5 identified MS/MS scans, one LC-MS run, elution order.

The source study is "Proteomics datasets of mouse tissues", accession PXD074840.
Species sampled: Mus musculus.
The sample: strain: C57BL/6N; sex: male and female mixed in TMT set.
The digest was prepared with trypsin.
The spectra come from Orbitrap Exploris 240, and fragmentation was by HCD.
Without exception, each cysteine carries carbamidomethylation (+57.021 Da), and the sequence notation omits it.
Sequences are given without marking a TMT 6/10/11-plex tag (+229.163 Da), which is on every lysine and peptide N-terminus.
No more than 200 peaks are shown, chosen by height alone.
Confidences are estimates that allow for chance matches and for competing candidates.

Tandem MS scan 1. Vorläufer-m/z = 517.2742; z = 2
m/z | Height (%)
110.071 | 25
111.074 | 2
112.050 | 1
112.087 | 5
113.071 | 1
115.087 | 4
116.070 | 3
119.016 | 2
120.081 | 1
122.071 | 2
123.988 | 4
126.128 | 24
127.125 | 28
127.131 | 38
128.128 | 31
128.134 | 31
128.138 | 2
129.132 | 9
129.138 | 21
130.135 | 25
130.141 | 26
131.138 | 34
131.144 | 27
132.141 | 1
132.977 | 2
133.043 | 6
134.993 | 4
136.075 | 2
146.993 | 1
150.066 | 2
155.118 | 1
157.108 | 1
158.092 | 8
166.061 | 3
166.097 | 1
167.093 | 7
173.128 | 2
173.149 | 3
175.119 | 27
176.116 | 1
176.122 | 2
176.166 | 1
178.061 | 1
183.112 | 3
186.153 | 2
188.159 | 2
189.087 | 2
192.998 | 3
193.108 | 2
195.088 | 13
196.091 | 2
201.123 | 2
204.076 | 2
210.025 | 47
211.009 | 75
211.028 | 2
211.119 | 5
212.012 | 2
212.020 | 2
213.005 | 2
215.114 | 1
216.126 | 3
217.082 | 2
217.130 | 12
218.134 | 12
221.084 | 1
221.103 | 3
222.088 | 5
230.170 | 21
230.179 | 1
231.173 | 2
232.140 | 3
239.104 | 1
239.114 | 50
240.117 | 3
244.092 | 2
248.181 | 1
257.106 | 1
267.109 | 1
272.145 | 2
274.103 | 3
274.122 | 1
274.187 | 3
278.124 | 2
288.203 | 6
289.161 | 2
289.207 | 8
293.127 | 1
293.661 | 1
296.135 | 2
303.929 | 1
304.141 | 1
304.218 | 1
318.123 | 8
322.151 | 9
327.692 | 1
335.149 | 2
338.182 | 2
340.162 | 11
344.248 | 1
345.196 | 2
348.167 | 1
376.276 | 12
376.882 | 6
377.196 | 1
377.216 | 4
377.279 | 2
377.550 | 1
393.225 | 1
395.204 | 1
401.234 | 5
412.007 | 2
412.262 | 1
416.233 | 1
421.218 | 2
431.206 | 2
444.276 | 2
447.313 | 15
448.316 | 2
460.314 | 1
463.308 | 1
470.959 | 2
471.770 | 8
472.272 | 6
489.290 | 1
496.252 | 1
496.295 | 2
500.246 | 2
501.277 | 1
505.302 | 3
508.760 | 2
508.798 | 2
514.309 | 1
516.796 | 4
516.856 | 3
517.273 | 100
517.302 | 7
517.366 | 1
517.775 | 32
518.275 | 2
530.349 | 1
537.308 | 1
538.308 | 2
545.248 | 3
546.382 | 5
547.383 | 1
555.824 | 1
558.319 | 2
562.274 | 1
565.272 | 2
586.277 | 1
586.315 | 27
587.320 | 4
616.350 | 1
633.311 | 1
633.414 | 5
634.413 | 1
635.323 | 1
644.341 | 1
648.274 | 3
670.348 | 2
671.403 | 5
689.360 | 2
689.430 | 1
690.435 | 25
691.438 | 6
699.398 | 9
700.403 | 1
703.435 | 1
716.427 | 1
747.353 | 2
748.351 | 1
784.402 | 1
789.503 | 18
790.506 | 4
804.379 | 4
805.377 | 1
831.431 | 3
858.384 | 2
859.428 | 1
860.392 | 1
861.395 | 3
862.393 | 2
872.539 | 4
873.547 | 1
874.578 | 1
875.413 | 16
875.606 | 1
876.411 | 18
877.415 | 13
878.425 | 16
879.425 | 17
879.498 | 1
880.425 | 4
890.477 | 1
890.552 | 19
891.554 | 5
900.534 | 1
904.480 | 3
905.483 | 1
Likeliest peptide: GNANLCR (probable, 90%)
Peak annotations: y1+ (175.119), y2+ (335.149), y4+ (562.274), y5+ (633.311), y6+ (747.353), b2+ (401.234), b4+ (586.315), b5+ (699.398), b6+ (859.428), y1-H2O+ (157.108), y1-NH3+ (158.092), y2-NH3+ (318.123), y3-NH3+ (431.206), y4-NH3+ (545.248), a3+ (444.276), a4+ (558.319), a5+ (671.403), a6+ (831.431), parent-NH3++ (508.760), parent++ (517.273), Imm-R-NH3 (112.087), Imm-C(cam) (133.043), cleaved tag (230.170), reporter ion (126.128), reporter ion (127.125), reporter ion (127.131), reporter ion (128.128), reporter ion (128.134), reporter ion (128.138), reporter ion (129.132), reporter ion (129.138), reporter ion (130.135), reporter ion (130.141), reporter ion (131.138), reporter ion (131.144), reporter ion isotope (132.141), y1+ isotope (176.122), cleaved tag isotope (231.173), parent++ isotope (517.775), parent++ 2nd isotope (518.275), b4+ isotope (587.320), b5+ isotope (700.403), y6+ isotope (748.351)

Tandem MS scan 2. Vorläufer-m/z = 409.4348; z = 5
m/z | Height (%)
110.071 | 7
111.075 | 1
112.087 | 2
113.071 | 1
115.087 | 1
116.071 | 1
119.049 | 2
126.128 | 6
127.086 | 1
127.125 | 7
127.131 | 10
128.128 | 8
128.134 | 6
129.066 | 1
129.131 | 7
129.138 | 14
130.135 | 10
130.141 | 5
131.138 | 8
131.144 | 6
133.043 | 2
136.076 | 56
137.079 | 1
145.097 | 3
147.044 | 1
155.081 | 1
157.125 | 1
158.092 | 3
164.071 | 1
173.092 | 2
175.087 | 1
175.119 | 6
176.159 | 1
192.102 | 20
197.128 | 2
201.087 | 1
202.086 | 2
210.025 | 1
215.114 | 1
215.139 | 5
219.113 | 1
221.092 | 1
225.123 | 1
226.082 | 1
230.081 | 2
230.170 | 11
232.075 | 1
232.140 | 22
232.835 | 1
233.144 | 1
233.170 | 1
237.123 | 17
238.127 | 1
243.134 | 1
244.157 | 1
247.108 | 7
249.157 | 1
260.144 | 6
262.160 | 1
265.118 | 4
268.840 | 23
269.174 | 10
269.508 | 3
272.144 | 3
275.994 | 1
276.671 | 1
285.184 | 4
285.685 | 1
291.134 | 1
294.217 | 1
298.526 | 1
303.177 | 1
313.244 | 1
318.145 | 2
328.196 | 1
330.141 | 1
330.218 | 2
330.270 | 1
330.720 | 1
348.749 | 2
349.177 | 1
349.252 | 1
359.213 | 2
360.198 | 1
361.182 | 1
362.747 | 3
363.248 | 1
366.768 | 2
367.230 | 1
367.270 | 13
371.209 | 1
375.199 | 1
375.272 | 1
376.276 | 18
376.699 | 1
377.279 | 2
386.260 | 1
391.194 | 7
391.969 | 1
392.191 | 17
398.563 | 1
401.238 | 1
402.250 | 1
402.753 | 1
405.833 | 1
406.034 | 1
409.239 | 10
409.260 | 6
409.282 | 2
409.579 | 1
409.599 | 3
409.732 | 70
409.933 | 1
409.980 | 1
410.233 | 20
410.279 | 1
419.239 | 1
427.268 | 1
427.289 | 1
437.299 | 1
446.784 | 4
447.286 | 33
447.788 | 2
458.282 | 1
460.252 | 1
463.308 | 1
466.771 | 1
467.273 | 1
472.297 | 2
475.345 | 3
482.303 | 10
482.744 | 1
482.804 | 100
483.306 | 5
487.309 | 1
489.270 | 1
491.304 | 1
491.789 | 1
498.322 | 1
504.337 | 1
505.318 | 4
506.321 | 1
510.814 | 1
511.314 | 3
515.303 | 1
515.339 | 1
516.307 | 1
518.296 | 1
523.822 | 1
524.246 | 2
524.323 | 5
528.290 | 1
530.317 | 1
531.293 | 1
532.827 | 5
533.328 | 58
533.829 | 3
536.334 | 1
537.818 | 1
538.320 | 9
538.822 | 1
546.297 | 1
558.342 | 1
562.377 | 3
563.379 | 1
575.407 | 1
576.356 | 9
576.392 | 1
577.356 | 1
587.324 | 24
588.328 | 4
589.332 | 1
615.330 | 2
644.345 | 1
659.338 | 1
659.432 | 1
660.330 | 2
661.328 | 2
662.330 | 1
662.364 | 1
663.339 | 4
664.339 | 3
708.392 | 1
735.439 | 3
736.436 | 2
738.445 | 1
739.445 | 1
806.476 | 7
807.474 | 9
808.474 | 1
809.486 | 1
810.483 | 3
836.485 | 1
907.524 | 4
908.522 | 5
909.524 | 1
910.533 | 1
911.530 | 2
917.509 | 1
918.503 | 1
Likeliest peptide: KHEEEEAKAER (probable, 90%)
Peak annotations: y1+ (175.119), y3+ (375.199), y5++ (402.250), y6++ (466.771), y7++ (531.293), y9++ (660.330), b1++ (294.217), b2++ (362.747), b3++ (427.268), b3+++ (285.184), b4++ (491.789), b4+++ (328.196), b5+++ (371.209), y1-NH3+ (158.092), parent-H2O^5 (405.833), Imm-H (110.071), Imm-R-NH3 (112.087), cleaved tag (230.170), reporter ion (126.128), reporter ion (127.125), reporter ion (127.131), reporter ion (128.128), reporter ion (128.134), reporter ion (129.131), reporter ion (129.138), reporter ion (130.135), reporter ion (130.141), reporter ion (131.138), reporter ion (131.144), Imm-H isotope (111.075), b2++ isotope (363.248), y5++ isotope (402.753), parent-H2O^5 isotope (406.034), y6++ isotope (467.273)

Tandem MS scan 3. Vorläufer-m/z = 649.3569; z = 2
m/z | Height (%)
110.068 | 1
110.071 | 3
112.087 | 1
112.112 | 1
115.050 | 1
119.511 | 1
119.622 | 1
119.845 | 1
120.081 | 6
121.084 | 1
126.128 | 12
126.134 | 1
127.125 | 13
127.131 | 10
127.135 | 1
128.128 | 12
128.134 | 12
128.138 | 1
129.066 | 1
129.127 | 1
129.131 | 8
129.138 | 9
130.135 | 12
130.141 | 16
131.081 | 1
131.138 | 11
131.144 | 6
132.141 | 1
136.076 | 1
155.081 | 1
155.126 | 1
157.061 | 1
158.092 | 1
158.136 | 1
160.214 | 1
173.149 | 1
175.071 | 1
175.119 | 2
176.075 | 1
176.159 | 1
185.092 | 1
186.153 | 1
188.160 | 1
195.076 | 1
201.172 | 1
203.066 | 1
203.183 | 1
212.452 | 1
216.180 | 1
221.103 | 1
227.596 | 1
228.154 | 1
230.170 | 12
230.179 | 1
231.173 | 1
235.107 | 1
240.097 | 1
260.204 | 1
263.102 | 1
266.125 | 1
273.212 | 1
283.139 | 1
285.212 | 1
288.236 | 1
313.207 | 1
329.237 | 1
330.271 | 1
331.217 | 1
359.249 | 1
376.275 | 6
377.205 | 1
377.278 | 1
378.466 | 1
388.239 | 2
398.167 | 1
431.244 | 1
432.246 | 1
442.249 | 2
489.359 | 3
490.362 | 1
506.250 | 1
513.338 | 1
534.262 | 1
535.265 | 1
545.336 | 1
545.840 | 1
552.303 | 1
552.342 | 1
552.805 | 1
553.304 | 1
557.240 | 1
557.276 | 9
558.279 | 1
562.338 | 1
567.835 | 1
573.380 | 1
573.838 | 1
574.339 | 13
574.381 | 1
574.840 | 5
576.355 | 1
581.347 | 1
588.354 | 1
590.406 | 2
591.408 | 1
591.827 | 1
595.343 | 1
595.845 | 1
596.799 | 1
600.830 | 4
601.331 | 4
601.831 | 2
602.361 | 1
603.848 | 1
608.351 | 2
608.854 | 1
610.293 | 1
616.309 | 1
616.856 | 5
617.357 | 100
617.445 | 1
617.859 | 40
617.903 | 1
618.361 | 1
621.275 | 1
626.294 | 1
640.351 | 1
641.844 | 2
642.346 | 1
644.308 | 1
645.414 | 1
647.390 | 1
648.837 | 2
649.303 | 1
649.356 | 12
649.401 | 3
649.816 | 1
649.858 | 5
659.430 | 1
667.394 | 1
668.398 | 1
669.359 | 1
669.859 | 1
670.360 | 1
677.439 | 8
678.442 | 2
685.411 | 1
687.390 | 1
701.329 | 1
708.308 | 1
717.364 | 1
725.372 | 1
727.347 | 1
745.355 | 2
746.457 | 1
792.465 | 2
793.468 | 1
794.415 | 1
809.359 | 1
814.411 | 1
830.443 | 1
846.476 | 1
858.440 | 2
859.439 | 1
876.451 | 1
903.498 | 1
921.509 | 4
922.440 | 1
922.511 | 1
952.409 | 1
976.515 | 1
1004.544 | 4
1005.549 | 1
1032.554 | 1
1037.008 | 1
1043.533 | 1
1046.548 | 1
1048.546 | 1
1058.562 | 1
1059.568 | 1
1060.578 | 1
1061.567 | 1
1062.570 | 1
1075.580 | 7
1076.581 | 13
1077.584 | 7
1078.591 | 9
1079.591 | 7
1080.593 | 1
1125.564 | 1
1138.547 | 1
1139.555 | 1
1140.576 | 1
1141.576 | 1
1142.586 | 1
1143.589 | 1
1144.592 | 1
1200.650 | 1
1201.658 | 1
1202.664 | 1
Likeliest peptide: M[+15.9949]EDSTLK (probable, 90%)
Peak annotations: y1+ (376.275), y2+ (489.359), y3+ (590.406), y4+ (677.439), y5+ (792.465), y6+ (921.509), b1+ (377.205), b2+ (506.250), b3+ (621.275), b4+ (708.308), b5+ (809.359), b6+ (922.440), y1-NH3+ (359.249), y3-NH3+ (573.380), y4-H2O+ (659.430), y6-H2O+ (903.498), b2-CH4SO+ (442.249), b3-CH4SO+ (557.276), b4-CH4SO+ (644.308), b5-CH4SO+ (745.355), b6-CH4SO+ (858.440), parent-CH4SO++ (617.357), parent-H2O++ (640.351), parent++ (649.356), cleaved tag (230.170), reporter ion (126.128), reporter ion (126.134), reporter ion (127.125), reporter ion (127.131), reporter ion (127.135), reporter ion (128.128), reporter ion (128.134), reporter ion (128.138), reporter ion (129.127), reporter ion (129.131), reporter ion (129.138), reporter ion (130.135), reporter ion (130.141), reporter ion (131.138), reporter ion (131.144), reporter ion isotope (132.141), cleaved tag isotope (231.173), y1+ isotope (377.278), y2+ isotope (490.362), b3-CH4SO+ isotope (558.279), y3-NH3+ isotope (574.381), y3+ isotope (591.408), parent-CH4SO++ isotope (617.859), parent-CH4SO++ 2nd isotope (618.361), parent++ isotope (649.858), y4+ isotope (678.442), y5+ isotope (793.468), b6-CH4SO+ isotope (859.439), y6+ isotope (922.511)

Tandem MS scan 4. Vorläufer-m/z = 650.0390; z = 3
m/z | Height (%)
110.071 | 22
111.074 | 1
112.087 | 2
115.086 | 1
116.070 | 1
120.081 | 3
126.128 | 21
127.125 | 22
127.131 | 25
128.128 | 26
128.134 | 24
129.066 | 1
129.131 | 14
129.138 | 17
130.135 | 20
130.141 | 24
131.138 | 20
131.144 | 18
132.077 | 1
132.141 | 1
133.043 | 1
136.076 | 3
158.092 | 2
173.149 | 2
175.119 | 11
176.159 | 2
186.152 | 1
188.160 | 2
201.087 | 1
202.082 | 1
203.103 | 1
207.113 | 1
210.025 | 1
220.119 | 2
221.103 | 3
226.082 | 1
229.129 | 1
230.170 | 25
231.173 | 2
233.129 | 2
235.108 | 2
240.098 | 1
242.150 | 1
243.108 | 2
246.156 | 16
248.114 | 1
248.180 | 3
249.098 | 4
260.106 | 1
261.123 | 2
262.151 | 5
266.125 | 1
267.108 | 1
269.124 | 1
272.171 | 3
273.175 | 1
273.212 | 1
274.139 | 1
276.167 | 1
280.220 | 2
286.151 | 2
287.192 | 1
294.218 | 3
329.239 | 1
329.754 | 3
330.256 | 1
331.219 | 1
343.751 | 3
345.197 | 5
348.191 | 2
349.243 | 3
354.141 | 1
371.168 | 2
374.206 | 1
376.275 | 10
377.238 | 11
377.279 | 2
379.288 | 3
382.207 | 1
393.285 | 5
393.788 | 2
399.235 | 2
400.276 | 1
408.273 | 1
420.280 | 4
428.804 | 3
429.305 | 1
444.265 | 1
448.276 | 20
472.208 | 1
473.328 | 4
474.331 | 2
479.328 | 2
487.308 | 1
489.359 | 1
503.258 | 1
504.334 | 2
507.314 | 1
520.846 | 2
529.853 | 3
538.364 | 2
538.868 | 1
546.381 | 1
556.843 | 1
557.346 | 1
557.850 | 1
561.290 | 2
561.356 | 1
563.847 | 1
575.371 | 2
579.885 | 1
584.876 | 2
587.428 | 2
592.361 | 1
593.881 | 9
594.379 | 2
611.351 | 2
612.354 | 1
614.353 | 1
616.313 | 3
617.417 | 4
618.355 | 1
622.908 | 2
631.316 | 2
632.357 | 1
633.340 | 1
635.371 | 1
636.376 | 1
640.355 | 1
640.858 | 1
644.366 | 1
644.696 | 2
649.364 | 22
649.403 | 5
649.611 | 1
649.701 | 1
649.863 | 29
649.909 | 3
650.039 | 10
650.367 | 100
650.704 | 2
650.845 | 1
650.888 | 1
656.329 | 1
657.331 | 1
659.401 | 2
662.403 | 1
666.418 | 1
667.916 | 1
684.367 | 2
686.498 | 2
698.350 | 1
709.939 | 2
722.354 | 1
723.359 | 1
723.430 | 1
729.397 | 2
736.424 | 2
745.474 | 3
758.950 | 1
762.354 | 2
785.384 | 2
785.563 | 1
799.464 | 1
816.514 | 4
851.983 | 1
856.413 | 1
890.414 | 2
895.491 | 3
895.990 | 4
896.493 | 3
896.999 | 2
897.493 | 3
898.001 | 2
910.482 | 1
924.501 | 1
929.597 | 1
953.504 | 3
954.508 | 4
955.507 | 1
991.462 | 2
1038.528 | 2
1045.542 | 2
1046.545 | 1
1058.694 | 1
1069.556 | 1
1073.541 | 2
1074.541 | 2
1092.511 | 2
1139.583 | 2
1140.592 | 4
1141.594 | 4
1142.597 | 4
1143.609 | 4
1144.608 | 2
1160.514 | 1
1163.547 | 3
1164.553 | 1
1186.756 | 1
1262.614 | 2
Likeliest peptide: KVVATTQMQAADAR (secure, 99%)
Peak annotations: y1+ (175.119), y2+ (246.156), y5+ (503.258), y6+ (631.316), y7+ (762.354), y8+ (890.414), y9+ (991.462), y10+ (1092.511), y11+ (1163.547), y12+ (1262.614), b1+ (587.428), b1++ (294.218), b2+ (686.498), b2++ (343.751), b3+ (785.563), b3++ (393.285), b4++ (428.804), b5++ (479.328), b6+ (1058.694), b6++ (529.853), b7+ (1186.756), b7++ (593.881), b8++ (659.401), b9++ (723.430), b10++ (758.950), b12++ (851.983), y1-NH3+ (158.092), y2-NH3+ (229.129), b6-H2O++ (520.846), b7-H2O++ (584.876), parent-NH3+++ (644.366), parent+++ (650.039), internal ATT (274.139), Imm-R-NH3 (112.087), cleaved tag (230.170), reporter ion (126.128), reporter ion (127.125), reporter ion (127.131), reporter ion (128.128), reporter ion (128.134), reporter ion (129.131), reporter ion (129.138), reporter ion (130.135), reporter ion (130.141), reporter ion (131.138), reporter ion (131.144), reporter ion isotope (132.141), cleaved tag isotope (231.173), b3++ isotope (393.788), b4++ isotope (429.305), b7++ isotope (594.379), parent-NH3+++ isotope (644.696), y11+ isotope (1164.553)

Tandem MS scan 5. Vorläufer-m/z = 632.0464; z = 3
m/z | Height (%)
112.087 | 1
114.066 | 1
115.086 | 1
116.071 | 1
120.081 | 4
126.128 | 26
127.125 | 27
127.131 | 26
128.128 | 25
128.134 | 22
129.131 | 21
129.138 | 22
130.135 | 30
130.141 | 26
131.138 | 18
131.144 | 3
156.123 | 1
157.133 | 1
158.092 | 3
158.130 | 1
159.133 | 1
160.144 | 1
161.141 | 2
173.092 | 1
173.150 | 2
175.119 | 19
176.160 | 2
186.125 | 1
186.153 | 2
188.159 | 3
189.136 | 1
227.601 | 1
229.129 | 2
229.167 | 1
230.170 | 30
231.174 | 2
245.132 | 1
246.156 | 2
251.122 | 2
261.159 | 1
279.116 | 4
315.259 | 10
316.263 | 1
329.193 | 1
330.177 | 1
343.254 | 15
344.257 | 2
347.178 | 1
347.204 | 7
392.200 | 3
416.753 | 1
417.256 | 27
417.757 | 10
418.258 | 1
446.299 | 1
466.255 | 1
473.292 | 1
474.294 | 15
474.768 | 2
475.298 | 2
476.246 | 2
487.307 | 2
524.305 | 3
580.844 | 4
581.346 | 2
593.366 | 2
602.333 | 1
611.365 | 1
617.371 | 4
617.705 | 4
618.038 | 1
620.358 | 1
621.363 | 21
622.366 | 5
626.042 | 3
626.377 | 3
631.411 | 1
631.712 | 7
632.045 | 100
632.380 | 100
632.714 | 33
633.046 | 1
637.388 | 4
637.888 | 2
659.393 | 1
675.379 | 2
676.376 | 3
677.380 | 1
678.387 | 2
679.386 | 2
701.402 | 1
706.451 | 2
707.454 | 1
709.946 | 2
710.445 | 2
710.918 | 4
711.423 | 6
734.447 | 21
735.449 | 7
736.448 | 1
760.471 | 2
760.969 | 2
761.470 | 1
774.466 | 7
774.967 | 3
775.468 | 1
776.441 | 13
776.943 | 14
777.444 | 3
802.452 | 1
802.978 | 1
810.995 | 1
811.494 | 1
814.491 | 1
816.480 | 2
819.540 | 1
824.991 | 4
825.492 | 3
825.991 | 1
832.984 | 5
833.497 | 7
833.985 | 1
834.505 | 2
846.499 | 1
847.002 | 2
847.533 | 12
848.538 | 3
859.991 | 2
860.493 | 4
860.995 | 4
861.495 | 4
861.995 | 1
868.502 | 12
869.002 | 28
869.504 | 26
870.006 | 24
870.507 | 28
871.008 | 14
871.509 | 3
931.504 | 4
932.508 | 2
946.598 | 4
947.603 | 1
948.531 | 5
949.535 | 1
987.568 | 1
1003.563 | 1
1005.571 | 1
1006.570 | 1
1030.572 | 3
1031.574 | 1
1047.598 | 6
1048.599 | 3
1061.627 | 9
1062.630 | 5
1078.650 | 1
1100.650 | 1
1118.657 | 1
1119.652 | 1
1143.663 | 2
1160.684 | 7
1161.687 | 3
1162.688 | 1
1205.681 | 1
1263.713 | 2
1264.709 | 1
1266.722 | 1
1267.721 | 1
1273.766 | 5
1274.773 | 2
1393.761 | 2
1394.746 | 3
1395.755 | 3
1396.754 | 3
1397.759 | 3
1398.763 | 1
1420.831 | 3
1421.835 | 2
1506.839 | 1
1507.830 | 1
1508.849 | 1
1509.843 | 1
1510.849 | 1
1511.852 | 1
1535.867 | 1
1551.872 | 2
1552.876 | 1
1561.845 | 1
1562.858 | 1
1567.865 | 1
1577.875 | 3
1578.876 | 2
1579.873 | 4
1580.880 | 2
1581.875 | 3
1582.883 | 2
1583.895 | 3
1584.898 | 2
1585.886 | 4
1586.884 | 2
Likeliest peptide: IMFLLVDKETAR (secure, 99%)
Peak annotations: y1+ (175.119), y2+ (246.156), y3+ (347.204), y4+ (476.246), y5+ (833.497), y5++ (417.256), y6+ (948.531), y6++ (474.768), y7+ (1047.598), y7++ (524.305), y8+ (1160.684), y8++ (580.844), y9+ (1273.766), y9++ (637.388), y10+ (1420.831), y10++ (710.918), y11+ (1551.872), y11++ (776.441), b1+ (343.254), b2+ (474.294), b3+ (621.363), b4+ (734.447), b5+ (847.533), b6+ (946.598), b7+ (1061.627), b8++ (709.946), b9++ (774.466), b10++ (824.991), y1-NH3+ (158.092), y2-NH3+ (229.129), y3-H2O+ (329.193), y3-NH3+ (330.177), y5-NH3+ (816.480), y6-NH3+ (931.504), y6-NH3++ (466.255), y7-NH3+ (1030.572), y8-NH3+ (1143.663), a1+ (315.259), a2+ (446.299), a3+ (593.366), a4+ (706.451), a5+ (819.540), parent-H2O+++ (626.042), parent+++ (632.045), internal TA (173.092), internal MF-CO (251.122), internal FL (261.159), internal MF (279.116), internal MFL (392.200), internal DK (473.292), internal KE (487.307), internal DKE (602.333), internal KETA (659.393), internal VDKE (701.402), Imm-R-NH3 (112.087), Imm-F (120.081), cleaved tag (230.170), reporter ion (126.128), reporter ion (127.125), reporter ion (127.131), reporter ion (128.128), reporter ion (128.134), reporter ion (129.131), reporter ion (129.138), reporter ion (130.135), reporter ion (130.141), reporter ion (131.138), reporter ion (131.144), cleaved tag isotope (231.174), a1+ isotope (316.263), b1+ isotope (344.257), y5++ isotope (417.757), y5++ 2nd isotope (418.258), b2+ isotope (475.298), y8++ isotope (581.346), b3+ isotope (622.366), parent-H2O+++ isotope (626.377), parent+++ isotope (632.380), parent+++ 2nd isotope (632.714), parent+++ 3rd isotope (633.046), y9++ isotope (637.888), a4+ isotope (707.454), b8++ isotope (710.445), y10++ isotope (711.423), b4+ isotope (735.449), b4+ 2nd isotope (736.448), b9++ isotope (774.967), b9++ 2nd isotope (775.468), y11++ isotope (776.943), y11++ 2nd isotope (777.444), b10++ isotope (825.492), b10++ 2nd isotope (825.991), y5+ isotope (834.505), b5+ isotope (848.538), y6-NH3+ isotope (932.508), b6+ isotope (947.603), y6+ isotope (949.535), y7-NH3+ isotope (1031.574), y7+ isotope (1048.599), b7+ isotope (1062.630), y8+ isotope (1161.687), y8+ 2nd isotope (1162.688), y9+ isotope (1274.773), y10+ isotope (1421.835), y11+ isotope (1552.876)